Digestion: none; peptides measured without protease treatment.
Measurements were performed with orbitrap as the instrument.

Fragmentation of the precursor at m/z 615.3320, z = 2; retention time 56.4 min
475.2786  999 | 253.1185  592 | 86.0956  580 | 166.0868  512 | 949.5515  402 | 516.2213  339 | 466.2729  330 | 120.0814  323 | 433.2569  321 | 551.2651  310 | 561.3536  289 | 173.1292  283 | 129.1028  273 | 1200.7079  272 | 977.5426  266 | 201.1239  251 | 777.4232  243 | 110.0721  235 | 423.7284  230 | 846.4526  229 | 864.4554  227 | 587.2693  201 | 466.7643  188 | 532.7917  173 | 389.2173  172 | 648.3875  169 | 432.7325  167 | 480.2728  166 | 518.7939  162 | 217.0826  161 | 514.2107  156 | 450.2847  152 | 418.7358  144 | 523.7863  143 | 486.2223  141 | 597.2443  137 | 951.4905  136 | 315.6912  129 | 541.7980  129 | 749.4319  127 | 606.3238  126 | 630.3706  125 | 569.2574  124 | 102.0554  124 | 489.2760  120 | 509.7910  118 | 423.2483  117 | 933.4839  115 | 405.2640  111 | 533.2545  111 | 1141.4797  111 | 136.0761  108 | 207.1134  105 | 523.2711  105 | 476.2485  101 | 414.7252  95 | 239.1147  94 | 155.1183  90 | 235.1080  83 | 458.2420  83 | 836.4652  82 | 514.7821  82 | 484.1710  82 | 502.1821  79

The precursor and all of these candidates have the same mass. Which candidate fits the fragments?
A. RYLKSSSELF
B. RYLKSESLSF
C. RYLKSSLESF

The answer is B. Matched fragment ions of the b and y series: 7 for A, 12 for B and 8 for C.

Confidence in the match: very high, 99%
Peak annotations:
253.1185 y2
86.0956 imm(L/I)
166.0868 y1
949.5515 a8
120.0814 imm(F)
433.2569 b3
561.3536 b4
173.1292 int. SL-CO
977.5426 b8
201.1239 int. SL
777.4232 b6
423.7284 b7-H2O++
846.4526 b7-H2O
864.4554 b7
532.7917 b9++
389.2173 b6++
648.3875 b5
432.7325 b7++
480.2728 b8-H2O++
217.0826 int. SE
523.7863 b9-H2O++
315.6912 b5-H2O++
749.4319 a6
606.3238 p-H2O++
630.3706 b5-H2O
102.0554 imm(E)
489.2760 b8++
405.2640 a3
136.0761 imm(Y)
235.1080 y2-H2O
836.4652 a7